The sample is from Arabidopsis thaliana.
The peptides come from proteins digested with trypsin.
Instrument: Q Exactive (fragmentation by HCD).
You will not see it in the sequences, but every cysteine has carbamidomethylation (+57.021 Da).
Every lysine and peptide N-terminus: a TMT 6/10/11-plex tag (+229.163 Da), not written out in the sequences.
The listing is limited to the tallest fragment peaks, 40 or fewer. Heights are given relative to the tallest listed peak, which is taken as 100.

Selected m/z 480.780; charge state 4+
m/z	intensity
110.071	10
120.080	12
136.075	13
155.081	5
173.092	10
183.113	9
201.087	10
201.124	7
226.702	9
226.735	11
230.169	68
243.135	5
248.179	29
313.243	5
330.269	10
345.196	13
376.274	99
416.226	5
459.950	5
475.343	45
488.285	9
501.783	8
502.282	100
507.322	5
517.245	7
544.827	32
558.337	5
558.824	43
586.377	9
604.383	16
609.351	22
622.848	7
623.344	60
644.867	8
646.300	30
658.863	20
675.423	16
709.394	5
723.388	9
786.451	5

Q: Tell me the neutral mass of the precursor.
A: The m/z less the proton mass (1.00728), all multiplied by 4, is 1919.091 Da.

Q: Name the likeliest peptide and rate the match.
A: DWDKLEAEVK [0.99]

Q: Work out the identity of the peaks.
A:
m/z 376.274: y1
m/z 475.343: y2
m/z 604.383: y3
m/z 675.423: y4
m/z 345.196: b1
m/z 646.300: b3
m/z 502.282: b4++
m/z 558.824: b5++
m/z 623.344: b6++
m/z 658.863: b7++
m/z 723.388: b8++
m/z 586.377: y3-H2O
m/z 786.451: y5-H2O
m/z 173.092: int EA-CO
m/z 201.087: int EA
m/z 243.135: int LE
m/z 230.169: tag ion

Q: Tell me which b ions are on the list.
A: b1, b3, b4, b5, b6, b7 and b8.

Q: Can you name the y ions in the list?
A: y1, y2, y3 and y4.

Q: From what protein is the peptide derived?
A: Protein SGT1 homolog A (SGT1A, Q9SUR9), residues 269 to 278 (other genes whose proteins hold it: 3).

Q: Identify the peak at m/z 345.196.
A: m/z 345.196 represents b1, namely the first residue (D), charge 1+.